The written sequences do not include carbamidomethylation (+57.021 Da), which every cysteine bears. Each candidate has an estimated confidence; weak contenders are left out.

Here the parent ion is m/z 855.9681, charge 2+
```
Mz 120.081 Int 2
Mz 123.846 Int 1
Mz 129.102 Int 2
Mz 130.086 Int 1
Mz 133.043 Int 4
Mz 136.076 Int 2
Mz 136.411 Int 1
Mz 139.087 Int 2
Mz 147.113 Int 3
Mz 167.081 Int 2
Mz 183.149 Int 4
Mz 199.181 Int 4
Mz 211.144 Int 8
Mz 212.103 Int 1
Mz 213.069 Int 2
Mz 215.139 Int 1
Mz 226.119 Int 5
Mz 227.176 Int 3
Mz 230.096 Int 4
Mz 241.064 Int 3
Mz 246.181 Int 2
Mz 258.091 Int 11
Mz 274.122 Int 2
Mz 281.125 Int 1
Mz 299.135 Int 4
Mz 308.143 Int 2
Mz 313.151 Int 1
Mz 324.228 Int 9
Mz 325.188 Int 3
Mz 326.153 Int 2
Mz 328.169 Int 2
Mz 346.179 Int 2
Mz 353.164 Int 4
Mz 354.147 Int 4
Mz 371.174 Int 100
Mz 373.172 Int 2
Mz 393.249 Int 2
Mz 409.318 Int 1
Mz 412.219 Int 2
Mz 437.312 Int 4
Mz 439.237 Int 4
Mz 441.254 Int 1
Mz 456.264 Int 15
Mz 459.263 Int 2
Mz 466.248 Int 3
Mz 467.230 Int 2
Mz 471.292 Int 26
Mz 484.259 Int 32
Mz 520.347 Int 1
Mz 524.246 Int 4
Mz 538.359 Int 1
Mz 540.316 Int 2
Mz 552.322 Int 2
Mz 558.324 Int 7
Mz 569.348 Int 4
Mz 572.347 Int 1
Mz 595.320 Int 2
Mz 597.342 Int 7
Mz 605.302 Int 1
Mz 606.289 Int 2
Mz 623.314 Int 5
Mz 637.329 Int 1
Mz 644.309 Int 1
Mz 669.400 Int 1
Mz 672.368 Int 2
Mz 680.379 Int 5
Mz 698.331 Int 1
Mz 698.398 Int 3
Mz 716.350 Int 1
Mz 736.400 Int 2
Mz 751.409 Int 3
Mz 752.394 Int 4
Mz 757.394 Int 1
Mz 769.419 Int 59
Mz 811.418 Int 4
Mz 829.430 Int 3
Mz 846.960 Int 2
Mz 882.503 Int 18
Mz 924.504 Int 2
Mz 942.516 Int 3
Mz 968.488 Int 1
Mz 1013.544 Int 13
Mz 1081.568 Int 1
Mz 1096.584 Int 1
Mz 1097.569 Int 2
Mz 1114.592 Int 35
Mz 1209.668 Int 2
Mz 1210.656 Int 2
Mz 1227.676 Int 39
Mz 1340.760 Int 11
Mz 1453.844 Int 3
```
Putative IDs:
* CPLIITMLPNSPQVK, very strong
Modified residues: only the fixed ones
Calculated mass: 1709.9208 Da
Precursor error: +0.5 ppm
Backbone bonds with an ion: 12 of 14
Observed mass: 1709.922 Da
Peak identities:
147.113 → y1
246.181 → y2
471.292 → y4
558.324 → y5
672.368 → y6
769.419 → y7
882.503 → y8
1013.544 → y9
1114.592 → y10
1227.676 → y11
1340.760 → y12
1453.844 → y13
258.091 → b2
371.174 → b3
484.259 → b4
597.342 → b5
829.430 → b7
942.516 → b8
129.102 → y1-H2O
130.086 → y1-NH3
540.316 → y5-H2O
751.409 → y7-H2O
752.394 → y7-NH3
1096.584 → y10-H2O
1097.569 → y10-NH3
1209.668 → y11-H2O
1210.656 → y11-NH3
353.164 → b3-H2O
466.248 → b4-H2O
680.379 → b6-H2O
811.418 → b7-H2O
924.504 → b8-H2O
133.043 → a1
230.096 → a2
456.264 → a4
569.348 → a5
846.960 → precursor-H2O++
183.149 → int(PL-CO)
199.181 → int(LI-CO)
211.144 → int(PL)
212.103 → int(PN)
215.139 → int(IT)
226.119 → int(PQ)
227.176 → int(LI)
281.125 → int(PNS-H2O)
299.135 → int(PNS)
313.151 → int(SPQ)
324.228 → int(PLI)
325.188 → int(LPN)
328.169 → int(ITM-H2O)
346.179 → int(ITM)
412.219 → int(LPNS)
437.312 → int(PLII)
459.263 → int(IITM)
524.246 → int(PNSPQ)
538.359 → int(PLIIT)
623.314 → int(PNSPQV)
669.400 → int(PLIITM)

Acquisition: Enzyme used for proteolysis: trypsin. MS2 spectra: HCD, acquired on Orbitrap Exploris 480.